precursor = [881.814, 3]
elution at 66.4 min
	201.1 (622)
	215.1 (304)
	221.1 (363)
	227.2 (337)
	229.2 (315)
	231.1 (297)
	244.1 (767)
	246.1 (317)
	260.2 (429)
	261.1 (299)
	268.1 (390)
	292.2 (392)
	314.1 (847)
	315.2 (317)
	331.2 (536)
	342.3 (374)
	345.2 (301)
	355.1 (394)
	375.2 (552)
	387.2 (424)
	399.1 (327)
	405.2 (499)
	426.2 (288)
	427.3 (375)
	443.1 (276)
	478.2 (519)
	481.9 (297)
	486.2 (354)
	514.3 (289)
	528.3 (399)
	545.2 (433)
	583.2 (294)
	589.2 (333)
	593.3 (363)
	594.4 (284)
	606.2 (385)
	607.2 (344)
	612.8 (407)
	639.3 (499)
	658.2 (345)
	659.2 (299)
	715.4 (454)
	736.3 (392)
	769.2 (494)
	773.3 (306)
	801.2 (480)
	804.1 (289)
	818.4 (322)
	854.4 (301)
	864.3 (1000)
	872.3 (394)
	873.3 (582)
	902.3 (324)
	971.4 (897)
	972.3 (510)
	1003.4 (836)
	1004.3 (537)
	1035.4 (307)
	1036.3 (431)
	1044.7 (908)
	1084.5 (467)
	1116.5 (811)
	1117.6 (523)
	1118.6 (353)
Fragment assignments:
- 260.2: y2 +LK
- 375.2: y3 +D
- 545.2: y5 +GL
- 658.2: y6 +L
- 773.3: y7 +D
- 902.3: y8 +E
- 1003.4: y9 +T
- 1116.5: y10 +I
- 1036.3: y20²⁺
- 331.2: b3 +KAM
- 872.3: b8
- 971.4: b9 +V
- 486.2: b9²⁺
- 1084.5: b10 +L
- 593.3: b11²⁺ +T
- 426.2: b4-H2O
- 972.3: b9 13C
- 1004.3: y9 13C
- 1117.6: y10 13C
Candidates, best first: {"KAMLEDIAVLTGGEVITEDLGLDLK": 0.99}
Theoretical neutral mass: 2642.4088 Da
Backbone bonds with an ion: 14 of 24
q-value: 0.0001

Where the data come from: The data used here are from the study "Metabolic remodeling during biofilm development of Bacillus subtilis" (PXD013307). Source species: Bacillus subtilis subsp. subtilis NCIB 3610 = ATCC 6051 = DSM 10. The sample: strain: NCIB 3610; material: pellicle biofilm cells; time: 32 h. The sample was digested using trypsin. Tandem mass spectra were obtained by HCD. The fragment scans are low resolution (about ±0.5 m/z).